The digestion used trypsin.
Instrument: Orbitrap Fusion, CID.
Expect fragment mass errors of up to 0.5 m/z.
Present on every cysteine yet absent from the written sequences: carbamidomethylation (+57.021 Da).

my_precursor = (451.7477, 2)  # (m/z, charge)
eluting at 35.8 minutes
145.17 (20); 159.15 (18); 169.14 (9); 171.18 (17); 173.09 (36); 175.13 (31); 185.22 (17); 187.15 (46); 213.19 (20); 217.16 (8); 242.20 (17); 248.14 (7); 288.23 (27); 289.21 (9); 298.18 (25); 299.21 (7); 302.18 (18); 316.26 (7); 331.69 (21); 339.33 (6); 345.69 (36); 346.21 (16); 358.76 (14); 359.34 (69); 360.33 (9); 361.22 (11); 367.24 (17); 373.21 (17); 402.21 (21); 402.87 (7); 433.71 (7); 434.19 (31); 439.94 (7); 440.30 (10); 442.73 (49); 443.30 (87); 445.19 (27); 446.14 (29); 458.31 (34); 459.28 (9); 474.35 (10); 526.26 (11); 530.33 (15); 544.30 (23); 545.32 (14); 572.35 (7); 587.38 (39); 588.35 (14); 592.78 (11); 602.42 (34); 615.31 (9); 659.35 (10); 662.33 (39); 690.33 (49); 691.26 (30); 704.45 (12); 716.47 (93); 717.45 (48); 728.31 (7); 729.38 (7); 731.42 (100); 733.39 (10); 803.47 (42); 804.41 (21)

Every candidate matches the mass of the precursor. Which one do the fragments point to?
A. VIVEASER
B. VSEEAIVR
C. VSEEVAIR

C

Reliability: 99%
Assigned peaks: 175.13 is y1, 359.34 is y3, 458.31 is y4, 587.38 is y5, 716.47 is y6, 358.76 is y6^2, 803.47 is y7, 402.21 is y7^2, 187.15 is b2, 316.26 is b3, 445.19 is b4, 544.30 is b5, 615.31 is b6, 728.31 is b7, 169.14 is b2-18, 298.18 is b3-18, 526.26 is b5-18, 159.15 is a2, 288.23 is y2 or a3, 442.73 is precursor-18^2, 360.33 is y3 M+1, 459.28 is y4 M+1, 588.35 is y5 M+1, 717.45 is y6 M+1, 804.41 is y7 M+1